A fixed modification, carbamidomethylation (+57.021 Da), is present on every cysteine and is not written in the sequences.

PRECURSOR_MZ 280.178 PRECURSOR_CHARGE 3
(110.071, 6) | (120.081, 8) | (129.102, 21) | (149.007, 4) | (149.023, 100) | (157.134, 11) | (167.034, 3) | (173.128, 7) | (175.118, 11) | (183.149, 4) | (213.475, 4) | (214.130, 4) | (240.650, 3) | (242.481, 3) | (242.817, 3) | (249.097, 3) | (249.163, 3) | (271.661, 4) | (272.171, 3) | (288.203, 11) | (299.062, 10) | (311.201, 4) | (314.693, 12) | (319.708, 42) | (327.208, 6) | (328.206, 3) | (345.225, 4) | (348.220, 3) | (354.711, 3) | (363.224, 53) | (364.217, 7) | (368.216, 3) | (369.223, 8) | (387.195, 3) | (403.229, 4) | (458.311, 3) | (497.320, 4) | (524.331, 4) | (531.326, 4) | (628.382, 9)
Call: LPPKDLR
Confidence: 90%
Modified residues: none
Formula: C38H67N11O10
Calculated mass: 837.5072 Da
Explained intensity: 28%
Cleavages seen: 6 of 6
Neutral mass: 837.512 Da
Order not shown by the fragments: none
Annotation:
mz,ion
363.224,y6++
314.693,y5++
175.118,y1+
288.203,y2+
628.382,y5+
531.326,y4+
183.149,a2+
403.229,y3+
354.711,y6-NH3++
242.481,y6+++

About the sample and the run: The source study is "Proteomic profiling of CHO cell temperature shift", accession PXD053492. The biological source of the sample is Cricetulus griseus. Conditions of this sample: strain: CHO-K1 (monoclonal antibody producing); material: cells; medium: SFM-II; treatment: 37 °C (no shift). Proteins were proteolysed with trypsin. MS2 spectra: HCD, acquired on Orbitrap Eclipse.